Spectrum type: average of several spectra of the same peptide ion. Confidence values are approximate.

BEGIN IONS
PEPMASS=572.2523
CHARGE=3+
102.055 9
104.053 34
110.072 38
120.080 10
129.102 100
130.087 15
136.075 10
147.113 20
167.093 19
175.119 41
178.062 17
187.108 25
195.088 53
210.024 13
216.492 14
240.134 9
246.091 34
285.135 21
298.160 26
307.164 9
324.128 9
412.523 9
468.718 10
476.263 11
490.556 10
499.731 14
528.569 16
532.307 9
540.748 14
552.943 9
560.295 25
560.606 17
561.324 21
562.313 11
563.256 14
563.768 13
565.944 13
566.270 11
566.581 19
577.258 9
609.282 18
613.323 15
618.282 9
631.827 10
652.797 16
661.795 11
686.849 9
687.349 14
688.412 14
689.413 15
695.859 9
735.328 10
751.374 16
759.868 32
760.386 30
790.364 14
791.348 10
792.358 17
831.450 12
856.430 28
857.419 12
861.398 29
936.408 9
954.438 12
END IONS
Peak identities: 102.06 immonium E, 104.05 immonium M, 110.07 immonium H, 120.08 immonium F, 175.12 y1, 246.09 b2, 307.16 y4^2, 468.72 y7-18^2, 476.26 y3, 490.56 y12^3, 528.57 y13^3, 540.75 y9-18^2, 566.58 prec-17^3, 609.28 y10-18^2, 613.32 y4, 618.28 y10^2, 652.80 y11-18^2, 661.80 y11^2, 735.33 y12^2, 792.36 y13^2, 954.44 y7
Proposed sequence: MNFSHGSPEDHK(ac)MR (99%)
Formula: C71H107N23O23S2 | Theoretical neutral mass: 1713.7352 Da | Backbone bonds with an ion: 8 of 13 | Order not shown by the fragments: H5-S7, P8-D10, K12-M13

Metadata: Origin (species): Escherichia coli. Spectra were acquired by HCD fragmentation.